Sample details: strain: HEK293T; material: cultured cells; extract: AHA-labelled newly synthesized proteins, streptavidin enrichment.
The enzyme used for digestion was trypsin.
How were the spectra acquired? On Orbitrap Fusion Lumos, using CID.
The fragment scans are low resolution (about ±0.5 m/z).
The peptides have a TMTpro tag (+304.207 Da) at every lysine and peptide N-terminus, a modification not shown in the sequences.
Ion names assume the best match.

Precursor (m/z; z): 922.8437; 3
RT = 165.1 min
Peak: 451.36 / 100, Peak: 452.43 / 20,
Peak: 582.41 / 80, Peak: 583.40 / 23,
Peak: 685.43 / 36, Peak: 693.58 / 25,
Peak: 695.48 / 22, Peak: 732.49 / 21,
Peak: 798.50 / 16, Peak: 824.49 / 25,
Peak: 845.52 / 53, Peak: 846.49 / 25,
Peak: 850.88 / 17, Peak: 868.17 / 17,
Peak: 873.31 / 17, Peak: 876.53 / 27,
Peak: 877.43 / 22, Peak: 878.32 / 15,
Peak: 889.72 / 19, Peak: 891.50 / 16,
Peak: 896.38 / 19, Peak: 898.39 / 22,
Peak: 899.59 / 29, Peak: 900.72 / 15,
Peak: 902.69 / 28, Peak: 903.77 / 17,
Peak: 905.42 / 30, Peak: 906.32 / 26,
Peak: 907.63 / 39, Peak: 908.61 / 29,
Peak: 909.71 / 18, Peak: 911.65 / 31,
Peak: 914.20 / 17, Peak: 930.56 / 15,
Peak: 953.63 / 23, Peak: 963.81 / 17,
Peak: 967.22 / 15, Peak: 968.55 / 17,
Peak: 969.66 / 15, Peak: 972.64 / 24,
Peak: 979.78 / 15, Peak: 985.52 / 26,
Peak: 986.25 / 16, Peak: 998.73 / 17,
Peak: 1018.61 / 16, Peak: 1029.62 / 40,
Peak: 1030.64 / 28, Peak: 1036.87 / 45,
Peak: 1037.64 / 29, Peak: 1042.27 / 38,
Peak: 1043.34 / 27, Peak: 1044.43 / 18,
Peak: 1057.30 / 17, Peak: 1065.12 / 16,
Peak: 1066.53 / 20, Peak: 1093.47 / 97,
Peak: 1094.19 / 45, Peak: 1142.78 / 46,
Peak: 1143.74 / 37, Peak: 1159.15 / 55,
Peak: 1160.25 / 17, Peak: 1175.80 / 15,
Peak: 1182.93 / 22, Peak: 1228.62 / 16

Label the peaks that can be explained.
{"451.36": "y(1) +K", "582.41": "y(2) +M", "695.48": "y(3) +L", "824.49": "y(4) +E", "953.63": "y(5) +E", "732.49": "b(4)", "845.52": "b(5) +I", "1029.62": "b(7) +AL", "1142.78": "b(8) +L", "693.58": "b(10)(2+) +NE", "907.63": "b(14)(2+)", "1036.87": "b(16)(2+) +EE", "1093.47": "b(17)(2+) +L", "452.43": "y(1) 13C", "583.40": "y(2) 13C", "846.49": "b(5) 13C", "1030.64": "b(7) 13C", "1143.74": "b(8) 13C"}

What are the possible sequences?
NEALIALLNEGEELEELMK (0.99)

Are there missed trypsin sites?
None present.

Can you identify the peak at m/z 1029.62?
The ion b(7) accounts for m/z 1029.62: the first 7 residues (NEALIAL), charge 1+.